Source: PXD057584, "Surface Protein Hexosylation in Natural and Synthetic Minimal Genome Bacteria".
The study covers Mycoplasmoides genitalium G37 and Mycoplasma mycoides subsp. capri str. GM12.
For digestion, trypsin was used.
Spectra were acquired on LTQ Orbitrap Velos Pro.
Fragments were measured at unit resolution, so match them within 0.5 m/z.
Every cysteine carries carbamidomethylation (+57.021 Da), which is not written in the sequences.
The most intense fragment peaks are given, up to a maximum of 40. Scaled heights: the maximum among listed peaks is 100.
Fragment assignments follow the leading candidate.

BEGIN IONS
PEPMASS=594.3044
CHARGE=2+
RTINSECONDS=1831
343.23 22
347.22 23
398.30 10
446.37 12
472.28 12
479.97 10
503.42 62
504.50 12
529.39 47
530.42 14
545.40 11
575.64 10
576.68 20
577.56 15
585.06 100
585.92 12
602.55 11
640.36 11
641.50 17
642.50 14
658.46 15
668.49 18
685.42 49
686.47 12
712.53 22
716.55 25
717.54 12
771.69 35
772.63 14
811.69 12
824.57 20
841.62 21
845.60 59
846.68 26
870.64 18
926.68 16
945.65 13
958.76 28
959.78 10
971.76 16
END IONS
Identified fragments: 347.22 = y3 +TAR | 446.37 = y4 +V | 503.42 = y5 +G | 602.55 = y6 +V | 716.55 = y7 +N | 845.60 = y8 +E | 958.76 = y9 +I | 479.97 = y9 2+ | 343.23 = b3 +NDI | 472.28 = b4 +E | 685.42 = b6 +NV | 841.62 = b8 +GV | 668.49 = b6-NH3 | 824.57 = b8-NH3 | 585.06 = parent-H2O 2+ | 504.50 = y5 iso1 | 686.47 = b6 iso1 | 717.54 = y7 iso1 | 846.68 = y8 iso1 | 959.78 = y9 iso1
Sequence: NDIENVGVTAR (0.99)
Monoisotopic mass: 1186.5942 Da
Error: +0.0 ppm
Explained intensity: 61%
Source protein: Alanine--tRNA ligase (alaS, P61704)
Position in protein: 73-83
Observed mass: 1186.594 Da
Cleavage: one end was not made by the enzyme